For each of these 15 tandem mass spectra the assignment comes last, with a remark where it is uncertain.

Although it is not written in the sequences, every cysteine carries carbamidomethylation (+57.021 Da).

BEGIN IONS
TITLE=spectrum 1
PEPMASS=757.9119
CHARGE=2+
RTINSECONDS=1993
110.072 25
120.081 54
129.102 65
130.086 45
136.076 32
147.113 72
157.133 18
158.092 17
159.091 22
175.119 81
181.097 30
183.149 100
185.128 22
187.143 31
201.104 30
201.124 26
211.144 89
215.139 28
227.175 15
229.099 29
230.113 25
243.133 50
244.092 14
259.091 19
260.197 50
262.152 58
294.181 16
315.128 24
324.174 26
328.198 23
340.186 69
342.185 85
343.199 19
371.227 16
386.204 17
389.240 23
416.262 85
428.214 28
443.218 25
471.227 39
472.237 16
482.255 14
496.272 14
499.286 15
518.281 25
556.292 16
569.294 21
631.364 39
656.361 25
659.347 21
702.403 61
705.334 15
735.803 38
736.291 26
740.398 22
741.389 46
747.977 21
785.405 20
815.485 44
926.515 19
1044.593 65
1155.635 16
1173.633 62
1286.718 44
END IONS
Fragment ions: 147.113 is y1 | 260.197 is y2 | 389.240 is y3 | 518.281 is y4 | 631.364 is y5 | 702.403 is y6 | 815.485 is y7 | 1044.593 is y9 | 1173.633 is y10 | 1286.718 is y11 | 229.099 is b2 | 342.185 is b3 | 471.227 is b4 | 129.102 is y1-18 | 130.086 is y1-17 | 371.227 is y3-18 | 926.515 is y8-17 | 324.174 is b3-18 | 201.104 is a2 | 340.186 is int(PLE) | 343.199 is int(TQL) | 472.237 is int(LETQ) | 569.294 is int(PLETQ)
Suggested sequence: MPLETQLAIEEIK, 50%; else MPLETQLALEEIK, 50%

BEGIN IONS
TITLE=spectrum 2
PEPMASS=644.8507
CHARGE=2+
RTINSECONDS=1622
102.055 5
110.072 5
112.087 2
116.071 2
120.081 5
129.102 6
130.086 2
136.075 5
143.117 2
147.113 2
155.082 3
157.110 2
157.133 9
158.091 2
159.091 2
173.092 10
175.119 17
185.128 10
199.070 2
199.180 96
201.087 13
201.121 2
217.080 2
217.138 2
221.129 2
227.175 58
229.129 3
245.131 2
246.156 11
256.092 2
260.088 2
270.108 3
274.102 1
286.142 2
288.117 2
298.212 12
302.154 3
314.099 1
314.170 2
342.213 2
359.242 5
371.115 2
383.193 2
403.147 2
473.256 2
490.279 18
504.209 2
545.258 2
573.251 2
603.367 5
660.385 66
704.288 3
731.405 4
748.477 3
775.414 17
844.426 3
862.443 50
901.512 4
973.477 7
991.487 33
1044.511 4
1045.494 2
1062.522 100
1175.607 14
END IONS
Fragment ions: 175.119 is y1 | 246.156 is y2 | 359.242 is y3 | 490.279 is y4 | 603.367 is y5 | 660.385 is y6 | 775.414 is y7 | 862.443 is y8 | 991.487 is y9 | 1062.522 is y10 | 1175.607 is y11 | 227.175 is b2 | 298.212 is b3 | 157.110 is y1-18 | 158.091 is y1-17 | 229.129 is y2-17 | 342.213 is y3-17 | 473.256 is y4-17 | 844.426 is y8-18 | 973.477 is y9-18 | 1044.511 is y10-18 | 1045.494 is y10-17 | 199.180 is a2 | 157.133 is int(LA-28) | 173.092 is int(AE-28) | 185.128 is int(LA) | 199.070 is int(ES-18) | 201.087 is int(AE) | 217.080 is int(ES) | 217.138 is int(IM-28) | 245.131 is int(IM) | 260.088 is int(SDG) | 270.108 is int(AES-18) | 288.117 is int(AES) | 302.154 is int(GIM) | 314.170 is int(LAE) | 403.147 is int(AESD) | 102.055 is imm E | 112.087 is imm R-17
Suggested sequence: ILAESDGIMIAR, 99%
Calculated monoisotopic mass: 1287.6857 Da
Error: +0.9 ppm
Bonds covered: 11 of 11
Protein match: Pyruvate kinase (PF3D7_0626800, C6KTA4)
Order taken from the database: none

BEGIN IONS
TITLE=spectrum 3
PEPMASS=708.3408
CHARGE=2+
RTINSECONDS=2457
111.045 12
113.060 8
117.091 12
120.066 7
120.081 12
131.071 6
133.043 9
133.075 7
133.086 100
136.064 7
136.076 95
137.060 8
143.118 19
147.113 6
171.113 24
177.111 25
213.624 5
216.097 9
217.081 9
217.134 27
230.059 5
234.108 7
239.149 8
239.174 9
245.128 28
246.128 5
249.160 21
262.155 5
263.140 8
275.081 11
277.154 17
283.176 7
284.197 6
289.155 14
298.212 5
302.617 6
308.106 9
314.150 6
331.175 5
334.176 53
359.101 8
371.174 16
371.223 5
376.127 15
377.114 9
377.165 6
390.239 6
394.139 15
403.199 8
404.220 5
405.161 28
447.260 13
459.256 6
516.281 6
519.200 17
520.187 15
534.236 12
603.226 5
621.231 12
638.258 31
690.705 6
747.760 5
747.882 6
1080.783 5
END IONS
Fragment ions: 120.066 is y1 | 234.108 is y2 | 394.139 is y3 | 638.258 is y5 | 171.113 is b2 | 334.176 is b3 | 447.260 is b4 | 216.097 is y2-18 | 217.081 is y2-17 | 376.127 is y3-18 | 377.114 is y3-17 | 621.231 is y5-17 | 143.118 is a2 | 390.239 is int(YLL) | 405.161 is int(PFC) | 519.200 is int(PFCN) | 120.081 is imm F | 133.043 is imm C(cam) | 136.076 is imm Y
Suggested sequence: AVYLLSMPFCNT, 99%
Calculated monoisotopic mass: 1414.6625 Da
Error: +3.2 ppm
Bonds covered: 7 of 11
Protein match: Uncharacterized protein (PF3D7_0922800, C0H552)
Order taken from the database: A1-V2, L5-M7, P8-F9

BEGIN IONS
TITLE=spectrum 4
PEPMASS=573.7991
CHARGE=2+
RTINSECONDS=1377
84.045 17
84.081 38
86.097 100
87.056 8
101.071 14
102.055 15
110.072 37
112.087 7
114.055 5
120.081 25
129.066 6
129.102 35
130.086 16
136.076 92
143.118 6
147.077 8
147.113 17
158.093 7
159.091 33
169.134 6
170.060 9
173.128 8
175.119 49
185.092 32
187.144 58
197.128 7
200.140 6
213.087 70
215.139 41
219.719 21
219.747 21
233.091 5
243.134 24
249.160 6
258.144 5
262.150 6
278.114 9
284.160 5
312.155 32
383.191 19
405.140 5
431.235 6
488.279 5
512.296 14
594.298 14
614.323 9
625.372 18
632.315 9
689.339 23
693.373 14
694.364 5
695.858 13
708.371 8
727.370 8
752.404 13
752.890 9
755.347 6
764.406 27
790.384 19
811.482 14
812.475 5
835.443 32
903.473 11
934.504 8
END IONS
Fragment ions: 175.119 is y1 | 262.150 is y2 | 512.296 is y4 | 625.372 is y5 | 811.482 is y7 | 158.093 is y1-17 | 405.140 is b4-18 | 86.097 is imm L/I | 110.072 is imm H | 112.087 is imm R-17 | 136.076 is imm Y
Suggested sequence: DGYSVIHLSR, 99%
Calculated monoisotopic mass: 1145.5829 Da
Error: +0.6 ppm
Bonds covered: 5 of 9
Protein match: Nucleoplasmin-like domain-containing protein (PF3D7_0813300, C0H4U4)
Order taken from the database: D1-Y3, S4-V5, H7-L8

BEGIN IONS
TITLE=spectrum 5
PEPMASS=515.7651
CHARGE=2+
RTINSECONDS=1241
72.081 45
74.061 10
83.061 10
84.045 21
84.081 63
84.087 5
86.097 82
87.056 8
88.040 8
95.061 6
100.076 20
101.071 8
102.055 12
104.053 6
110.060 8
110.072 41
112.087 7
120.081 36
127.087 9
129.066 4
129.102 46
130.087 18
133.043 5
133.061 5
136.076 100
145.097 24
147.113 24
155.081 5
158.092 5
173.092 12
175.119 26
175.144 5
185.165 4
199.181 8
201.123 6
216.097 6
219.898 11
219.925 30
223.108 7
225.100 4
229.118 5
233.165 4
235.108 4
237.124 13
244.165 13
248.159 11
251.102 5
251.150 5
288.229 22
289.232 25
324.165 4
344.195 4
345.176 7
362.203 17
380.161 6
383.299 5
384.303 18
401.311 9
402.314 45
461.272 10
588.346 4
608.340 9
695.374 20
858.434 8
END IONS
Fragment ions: 147.113 is y1 | 248.159 is y2 | 362.203 is y3 | 461.272 is y4 | 608.340 is y5 | 695.374 is y6 | 858.434 is y7 | 173.092 is b2 | 129.102 is y1-18 | 130.087 is y1-17 | 344.195 is y3-18 | 345.176 is y3-17 | 155.081 is b2-18 | 145.097 is a2 | 72.081 is imm V | 74.061 is imm T | 84.081 is imm K-17 | 87.056 is imm N | 120.081 is imm F | 136.076 is imm Y
Suggested sequence: ATYSFVNTK, 99%
Calculated monoisotopic mass: 1029.5131 Da
Error: +2.5 ppm
Bonds covered: 7 of 8
Protein match: Merozoite surface protein 9 (MSP9, Q8I5D2)
Order taken from the database: A1-T2

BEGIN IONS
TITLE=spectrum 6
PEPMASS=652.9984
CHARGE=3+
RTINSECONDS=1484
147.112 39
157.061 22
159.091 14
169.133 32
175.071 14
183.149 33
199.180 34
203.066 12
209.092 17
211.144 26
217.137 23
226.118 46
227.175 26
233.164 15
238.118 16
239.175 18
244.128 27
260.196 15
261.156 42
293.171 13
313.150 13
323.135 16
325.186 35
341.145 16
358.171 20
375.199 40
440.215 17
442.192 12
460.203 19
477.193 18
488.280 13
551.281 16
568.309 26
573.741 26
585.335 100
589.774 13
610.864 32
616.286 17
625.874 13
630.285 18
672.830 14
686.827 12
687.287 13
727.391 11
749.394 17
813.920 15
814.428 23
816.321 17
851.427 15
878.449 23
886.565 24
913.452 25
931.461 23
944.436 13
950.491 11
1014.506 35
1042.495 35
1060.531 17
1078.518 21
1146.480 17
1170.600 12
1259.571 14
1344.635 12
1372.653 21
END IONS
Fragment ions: 147.112 is y1 | 261.156 is y2 | 375.199 is y3 | 488.280 is y4 | 585.335 is y5 | 293.171 is y5^2 | 749.394 is y12^2 | 813.920 is y13^2 | 203.066 is b2 | 460.203 is b4 | 1146.480 is b9 | 573.741 is b9^2 | 1259.571 is b10 | 630.285 is b10^2 | 1372.653 is b11 | 686.827 is b11^2 | 244.128 is y2-17 | 358.171 is y3-17 | 568.309 is y5-17 | 313.150 is b3-18 | 442.192 is b4-18 | 175.071 is a2 | 325.186 is int(PLN) | 159.091 is imm W | 814.428 is y13^2 iso1
Suggested sequence: SDKEWNRDDLLPLNNK, 99%
Calculated monoisotopic mass: 1955.9701 Da
Error: +1.7 ppm
Bonds covered: 10 of 15
Protein match: L-lactate dehydrogenase (PF3D7_1324900, Q76NM3)
Order taken from the database: S1-D2, W5-D9

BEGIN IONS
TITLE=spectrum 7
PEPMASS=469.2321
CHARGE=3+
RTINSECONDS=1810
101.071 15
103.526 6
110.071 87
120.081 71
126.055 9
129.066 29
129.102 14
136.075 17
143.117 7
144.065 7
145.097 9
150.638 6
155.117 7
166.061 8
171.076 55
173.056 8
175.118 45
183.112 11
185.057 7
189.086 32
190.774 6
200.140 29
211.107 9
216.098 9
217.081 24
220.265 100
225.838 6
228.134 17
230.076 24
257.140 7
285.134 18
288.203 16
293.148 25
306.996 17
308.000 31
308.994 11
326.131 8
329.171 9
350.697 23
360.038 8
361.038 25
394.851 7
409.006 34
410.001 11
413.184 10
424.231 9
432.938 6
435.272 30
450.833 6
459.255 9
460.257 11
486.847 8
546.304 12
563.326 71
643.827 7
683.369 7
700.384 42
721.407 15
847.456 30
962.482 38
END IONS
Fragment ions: 175.118 is y1 | 288.203 is y2 | 435.272 is y3 | 563.326 is y4 | 700.384 is y5 | 350.697 is y5^2 | 847.456 is y6 | 424.231 is y6^2 | 962.482 is y7 | 217.081 is b2 | 546.304 is y4-17 | 683.369 is y5-17 | 413.184 is b7-18^2 | 189.086 is a2 | 200.140 is int(NL-28) | 228.134 is int(NL) | 230.076 is int(DN) | 257.140 is int(FH-28) | 285.134 is int(FH) | 101.071 is imm Q | 110.071 is imm H | 120.081 is imm F
Suggested sequence: TDNLDFHQFLR, 99%
Calculated monoisotopic mass: 1404.6786 Da
Error: -2.9 ppm
Bonds covered: 8 of 10
Protein match: Plasmodium RESA N-terminal domain-containing protein (PF3D7_0801000, Q8IAK9)
Order taken from the database: T1-D2, N3-L4

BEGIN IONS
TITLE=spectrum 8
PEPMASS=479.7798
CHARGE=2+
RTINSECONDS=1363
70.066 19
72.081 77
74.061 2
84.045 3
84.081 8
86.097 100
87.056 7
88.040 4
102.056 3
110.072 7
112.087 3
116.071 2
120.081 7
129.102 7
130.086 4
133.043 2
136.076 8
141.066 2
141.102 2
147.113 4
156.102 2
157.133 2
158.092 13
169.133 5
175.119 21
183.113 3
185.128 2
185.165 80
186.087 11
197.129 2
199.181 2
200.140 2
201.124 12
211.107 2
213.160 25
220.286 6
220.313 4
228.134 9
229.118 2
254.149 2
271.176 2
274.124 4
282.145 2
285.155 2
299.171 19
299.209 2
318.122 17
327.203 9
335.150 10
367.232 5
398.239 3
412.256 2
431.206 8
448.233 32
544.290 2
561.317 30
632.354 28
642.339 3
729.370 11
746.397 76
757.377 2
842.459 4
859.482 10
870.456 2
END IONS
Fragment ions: 175.119 is y1 | 335.150 is y2 | 448.233 is y3 | 561.317 is y4 | 632.354 is y5 | 746.397 is y6 | 859.482 is y7 | 213.160 is b2 | 327.203 is b3 | 398.239 is b4 | 158.092 is y1-17 | 318.122 is y2-17 | 431.206 is y3-17 | 544.290 is y4-17 | 729.370 is y6-17 | 842.459 is y7-17 | 185.165 is a2 | 299.209 is a3 | 157.133 is int(AI-28) | 185.128 is int(AI) | 186.087 is int(NA) | 200.140 is int(LN-28) | 228.134 is int(LN) | 274.124 is int(IC) | 299.171 is int(LNA) | 412.256 is int(LNAI) | 72.081 is imm V | 86.097 is imm L/I | 87.056 is imm N | 112.087 is imm R-17 | 133.043 is imm C(cam)
Suggested sequence: VLNAIICR, 99%
Calculated monoisotopic mass: 957.5430 Da
Error: +2.2 ppm
Bonds covered: 7 of 7
Protein match: 60S ribosomal protein L23, putative (PF3D7_1331800, Q8IE09)
Order taken from the database: none

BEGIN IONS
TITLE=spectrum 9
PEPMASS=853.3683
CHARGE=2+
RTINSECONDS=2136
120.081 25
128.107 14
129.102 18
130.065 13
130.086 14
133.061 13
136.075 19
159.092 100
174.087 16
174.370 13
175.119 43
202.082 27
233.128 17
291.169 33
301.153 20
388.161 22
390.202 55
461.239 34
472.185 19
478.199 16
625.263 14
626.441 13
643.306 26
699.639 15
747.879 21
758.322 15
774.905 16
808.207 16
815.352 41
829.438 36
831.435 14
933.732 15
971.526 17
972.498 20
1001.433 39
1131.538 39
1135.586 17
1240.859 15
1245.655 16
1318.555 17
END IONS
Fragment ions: 643.306 is y5 | 758.322 is y6 | 815.352 is y7 | 1001.433 is y8 | 1318.555 is y11 | 202.082 is b2 | 388.161 is b3 | 129.102 is y1-18 | 130.086 is y1-17 | 174.087 is a2 | 120.081 is imm F | 136.075 is imm Y | 159.092 is imm W
Suggested sequence: NSWGPYWGDEGYFK, 90%
Calculated monoisotopic mass: 1704.7209 Da
Error: +0.7 ppm
Bonds covered: 6 of 13
Protein match: Serine-repeat antigen protein 5 (SERA5, Q9TY95)
Order taken from the database: N1-S2, G4-Y6, E10-K14

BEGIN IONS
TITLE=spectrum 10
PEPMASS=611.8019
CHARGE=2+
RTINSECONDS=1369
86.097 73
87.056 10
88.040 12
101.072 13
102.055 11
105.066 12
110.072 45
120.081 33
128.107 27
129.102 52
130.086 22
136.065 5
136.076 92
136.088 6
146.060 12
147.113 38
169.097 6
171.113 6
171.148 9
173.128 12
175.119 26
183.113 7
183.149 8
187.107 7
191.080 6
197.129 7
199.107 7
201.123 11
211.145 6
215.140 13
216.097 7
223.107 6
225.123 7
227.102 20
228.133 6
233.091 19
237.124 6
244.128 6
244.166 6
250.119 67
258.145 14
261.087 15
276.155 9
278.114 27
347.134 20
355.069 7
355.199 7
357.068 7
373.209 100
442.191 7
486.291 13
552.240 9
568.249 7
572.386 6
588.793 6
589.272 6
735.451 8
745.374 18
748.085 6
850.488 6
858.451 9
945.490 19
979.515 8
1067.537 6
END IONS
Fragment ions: 147.113 is y1 | 276.155 is y2 | 373.209 is y3 | 486.291 is y4 | 745.374 is y7 | 858.451 is y8 | 945.490 is y9 | 278.114 is b2 | 129.102 is y1-18 | 130.086 is y1-17 | 258.145 is y2-18 | 355.199 is y3-18 | 261.087 is b2-17 | 347.134 is b3-18 | 87.056 is a1 | 250.119 is a2 | 171.113 is int(LG) | 173.128 is int(SL-28) | 183.113 is int(SL-18) | 183.149 is int(IP-28) | 199.107 is int(PE-28) | 201.123 is int(SL) | 211.145 is int(IP) | 227.102 is int(PE) | 86.097 is imm L/I | 88.040 is imm D | 102.055 is imm E | 136.076 is imm Y
Suggested sequence: NYSLGSDIPEK, 99%
Calculated monoisotopic mass: 1221.5877 Da
Error: +1.2 ppm
Bonds covered: 7 of 10
Order taken from the database: N1-Y2, G5-D7

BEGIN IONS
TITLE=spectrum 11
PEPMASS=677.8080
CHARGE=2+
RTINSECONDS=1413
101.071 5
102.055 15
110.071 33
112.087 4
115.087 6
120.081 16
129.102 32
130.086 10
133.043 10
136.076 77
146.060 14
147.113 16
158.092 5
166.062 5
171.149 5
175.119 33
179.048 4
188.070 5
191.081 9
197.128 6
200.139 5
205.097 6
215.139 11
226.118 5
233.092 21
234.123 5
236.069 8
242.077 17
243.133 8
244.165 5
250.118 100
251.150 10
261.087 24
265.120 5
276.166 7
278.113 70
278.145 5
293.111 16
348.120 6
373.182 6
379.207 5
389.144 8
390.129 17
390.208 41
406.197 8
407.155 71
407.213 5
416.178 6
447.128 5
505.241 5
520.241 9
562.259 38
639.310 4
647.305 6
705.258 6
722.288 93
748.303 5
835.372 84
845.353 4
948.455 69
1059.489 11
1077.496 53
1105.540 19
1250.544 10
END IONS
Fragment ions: 175.119 is y1 | 276.166 is y2 | 390.208 is y3 | 505.241 is y4 | 562.259 is y5 | 722.288 is y6 | 835.372 is y7 | 948.455 is y8 | 1077.496 is y9 | 278.113 is b2 | 407.155 is b3 | 520.241 is b4 | 158.092 is y1-17 | 373.182 is y3-17 | 705.258 is y6-17 | 1059.489 is y9-18 | 261.087 is b2-17 | 389.144 is b3-18 | 390.129 is b3-17 | 250.118 is a2 | 215.139 is int(EL-28) | 243.133 is int(EL) | 265.120 is int(YE-28) | 293.111 is int(YE) | 406.197 is int(YEL) | 447.128 is int(CGDN) | 102.055 is imm E | 112.087 is imm R-17 | 133.043 is imm C(cam) | 136.076 is imm Y
Suggested sequence: NYELLCGDNTR, 99%
Calculated monoisotopic mass: 1353.5983 Da
Error: +2.3 ppm
Bonds covered: 9 of 10
Protein match: Serotransferrin (TF, Q29443)
Order taken from the database: N1-Y2

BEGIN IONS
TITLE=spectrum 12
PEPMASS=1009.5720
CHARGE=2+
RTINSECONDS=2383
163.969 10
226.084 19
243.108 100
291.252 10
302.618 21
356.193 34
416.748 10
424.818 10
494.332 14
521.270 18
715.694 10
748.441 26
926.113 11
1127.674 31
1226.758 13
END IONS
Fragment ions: 521.270 is y4 | 1127.674 is y10 | 1226.758 is y11 | 243.108 is b2 | 356.193 is b3 | 226.084 is b2-17 | 494.332 is int(PLIVA)
Suggested sequence: NQIYTTAVPLIVAINPYK, 90%
Calculated monoisotopic mass: 2017.1248 Da
Error: +2.3 ppm
Bonds covered: 5 of 17
Protein match: Myosin-A (MyoA, Q8IDR3)
Order taken from the database: N1-Q2, Y4-A7, P9-I14, N15-K18

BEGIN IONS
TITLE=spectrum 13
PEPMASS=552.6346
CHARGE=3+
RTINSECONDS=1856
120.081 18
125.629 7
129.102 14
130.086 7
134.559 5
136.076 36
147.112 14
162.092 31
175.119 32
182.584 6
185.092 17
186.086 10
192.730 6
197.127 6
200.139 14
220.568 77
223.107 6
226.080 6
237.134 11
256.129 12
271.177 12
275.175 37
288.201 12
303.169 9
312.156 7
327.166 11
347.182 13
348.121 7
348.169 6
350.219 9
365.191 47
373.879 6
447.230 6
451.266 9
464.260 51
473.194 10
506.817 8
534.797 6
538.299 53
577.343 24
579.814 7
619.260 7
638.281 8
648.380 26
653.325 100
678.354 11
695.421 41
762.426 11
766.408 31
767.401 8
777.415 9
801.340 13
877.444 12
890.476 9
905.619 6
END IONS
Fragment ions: 175.119 is y1 | 288.201 is y2 | 451.266 is y3 | 538.299 is y4 | 653.325 is y5 | 327.166 is y5^2 | 766.408 is y6 | 365.191 is b3 | 464.260 is b4 | 577.343 is b5 | 648.380 is b6 | 762.426 is b7 | 890.476 is b8 | 271.177 is y2-17 | 877.444 is y7-17 | 347.182 is b3-18 | 348.169 is b3-17 | 447.230 is b4-17 | 200.139 is a2 | 186.086 is int(AN) | 237.134 is int(HV) | 350.219 is int(IHV) | 136.076 is imm Y
Suggested sequence: NIHVIANQLDSYLR, 99%
Calculated monoisotopic mass: 1654.8791 Da
Error: +1.7 ppm
Bonds covered: 11 of 13
Protein match: 40S ribosomal protein S18, putative (PF3D7_1126200, Q8IIA2)
Order taken from the database: N1-H3

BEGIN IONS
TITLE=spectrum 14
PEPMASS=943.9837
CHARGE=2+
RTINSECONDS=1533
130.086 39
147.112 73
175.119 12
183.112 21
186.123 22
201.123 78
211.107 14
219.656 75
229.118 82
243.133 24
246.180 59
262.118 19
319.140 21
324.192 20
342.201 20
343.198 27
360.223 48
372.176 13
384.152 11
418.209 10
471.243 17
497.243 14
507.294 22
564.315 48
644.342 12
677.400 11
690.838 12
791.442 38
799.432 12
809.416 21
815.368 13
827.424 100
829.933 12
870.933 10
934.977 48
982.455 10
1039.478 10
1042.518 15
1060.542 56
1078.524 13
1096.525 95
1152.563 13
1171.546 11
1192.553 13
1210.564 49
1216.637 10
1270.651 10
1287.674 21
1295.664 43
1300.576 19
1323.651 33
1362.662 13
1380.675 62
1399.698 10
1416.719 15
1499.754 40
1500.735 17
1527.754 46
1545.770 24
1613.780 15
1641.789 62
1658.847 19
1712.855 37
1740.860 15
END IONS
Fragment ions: 147.112 is y1 | 246.180 is y2 | 360.223 is y3 | 507.294 is y4 | 564.315 is y5 | 677.400 is y6 | 791.442 is y7 | 1060.542 is y10 | 1216.637 is y11 | 1287.674 is y12 | 644.342 is y12^2 | 1416.719 is y13 | 1545.770 is y14 | 1658.847 is y15 | 829.933 is y15^2 | 229.118 is b2 | 342.201 is b3 | 471.243 is b4 | 827.424 is b7 | 1096.525 is b10 | 1210.564 is b11 | 1323.651 is b12 | 1380.675 is b13 | 690.838 is b13^2 | 1527.754 is b14 | 1641.789 is b15 | 1740.860 is b16 | 870.933 is b16^2 | 130.086 is y1-17 | 343.198 is y3-17 | 1042.518 is y10-18 | 1270.651 is y12-17 | 1399.698 is y13-17 | 211.107 is b2-18 | 324.192 is b3-18 | 809.416 is b7-18 | 1078.524 is b10-18 | 1192.553 is b11-18 | 1362.662 is b13-18 | 201.123 is a2 | 799.432 is a7 | 1295.664 is a12 | 1499.754 is a14 | 1613.780 is a15 | 1712.855 is a16 | 934.977 is p-18^2 | 243.133 is int(LE) | 262.118 is int(FN) | 319.140 is int(GFN) | 372.176 is int(LEE) | 384.152 is int(PGDN) | 418.209 is int(GFNV)
Suggested sequence: EVLEEARPGDNIGFNVK, 99%
Calculated monoisotopic mass: 1885.9534 Da
Error: -0.3 ppm
Bonds covered: 13 of 16
Protein match: Elongation factor 1-alpha (PF3D7_1357000, Q8I0P6)
Order taken from the database: E1-V2, P8-D10

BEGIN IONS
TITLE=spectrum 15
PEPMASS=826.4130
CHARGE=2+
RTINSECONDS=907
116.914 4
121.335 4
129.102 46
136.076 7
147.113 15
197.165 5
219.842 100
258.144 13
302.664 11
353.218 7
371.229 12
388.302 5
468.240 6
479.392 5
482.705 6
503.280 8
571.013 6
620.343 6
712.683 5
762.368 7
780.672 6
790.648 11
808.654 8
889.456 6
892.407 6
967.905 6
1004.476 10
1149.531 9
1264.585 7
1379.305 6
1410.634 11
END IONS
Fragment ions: 147.113 is y1 | 503.280 is y4 | 889.456 is y7 | 1004.476 is y8 | 1410.634 is y11 | 762.368 is y12^2 | 371.229 is b3 | 892.407 is b7 | 1149.531 is b9 | 129.102 is y1-18 | 258.144 is y2-18 | 1264.585 is y10-17 | 353.218 is b3-18 | 468.240 is b4-17 | 136.076 is imm Y
Suggested sequence: KLENYDEKENLEK, 99%
Calculated monoisotopic mass: 1650.8101 Da
Error: +0.8 ppm
Bonds covered: 8 of 12
Protein match: Ubiquitin-like protein, putative (PF3D7_0922100, Q8I2T2)
Order taken from the database: N4-Y5, K8-E9, N10-E12

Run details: Sample species: Plasmodium falciparum 3D7. Sample details: material: asexual blood-stage parasites (saponin-isolated); genotype: PfCullin-2-cDDHA knock-in (HA-tagged); treatment: bait PfCullin-2-HA; extract: anti-HA immunoprecipitate. The proteins were cleaved with trypsin. Mass spectrometer Q Exactive HF, fragmentation HCD.